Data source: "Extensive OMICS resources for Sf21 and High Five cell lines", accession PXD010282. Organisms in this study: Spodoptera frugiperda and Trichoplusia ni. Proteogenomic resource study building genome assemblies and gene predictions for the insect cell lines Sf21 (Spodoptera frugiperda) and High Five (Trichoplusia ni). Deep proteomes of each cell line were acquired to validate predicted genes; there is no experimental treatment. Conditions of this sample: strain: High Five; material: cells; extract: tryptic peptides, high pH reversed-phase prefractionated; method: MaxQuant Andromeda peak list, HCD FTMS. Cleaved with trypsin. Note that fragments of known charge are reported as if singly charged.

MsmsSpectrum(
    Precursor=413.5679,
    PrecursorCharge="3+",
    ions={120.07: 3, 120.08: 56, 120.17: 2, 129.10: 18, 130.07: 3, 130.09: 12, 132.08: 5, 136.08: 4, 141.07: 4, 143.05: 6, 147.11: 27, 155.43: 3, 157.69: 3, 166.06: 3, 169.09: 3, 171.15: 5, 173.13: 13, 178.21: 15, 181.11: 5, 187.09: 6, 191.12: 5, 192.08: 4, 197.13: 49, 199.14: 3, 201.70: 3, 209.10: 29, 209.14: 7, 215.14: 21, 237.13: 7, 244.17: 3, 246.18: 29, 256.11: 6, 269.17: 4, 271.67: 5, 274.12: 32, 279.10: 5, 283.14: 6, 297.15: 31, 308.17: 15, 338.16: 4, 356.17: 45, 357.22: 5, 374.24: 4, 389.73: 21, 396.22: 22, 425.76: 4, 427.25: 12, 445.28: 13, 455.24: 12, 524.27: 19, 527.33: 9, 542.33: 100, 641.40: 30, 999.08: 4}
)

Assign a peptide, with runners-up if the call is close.
1. ELFAHVPAQVK [0.99]

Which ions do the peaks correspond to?
imm. F at 120.08 | y1-H2O at 129.10 | y1-NH3 at 130.09 | y1 at 147.11 | AH-CO internal at 181.11 | VP internal at 197.13 | AH internal at 209.10 | HV-CO internal at 209.14 | a2 at 215.14 | HV internal at 237.13 | y2 at 246.18 | y5++ at 271.67 | PAQ internal at 297.15 | AHV internal at 308.17 | FAH internal at 356.17 | y3-NH3 at 357.22 | y3 at 374.24 | y7++ at 389.73 | VPAQ internal at 396.22 | y4 at 445.28 | FAHV internal at 455.24 | y5 at 542.33 | y6 at 641.40

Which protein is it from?
ubiquitinyl hydrolase 1 (LOC113492721, A0A7E5VD15, Trichoplusia ni), residues 1412 to 1422.

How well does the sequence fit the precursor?
Calc. m/z 413.5679, error 0.0 ppm.

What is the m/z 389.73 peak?
m/z: 389.73 | Ion: y7++ | Description: the last 7 residues (HVPAQVK), charge 2+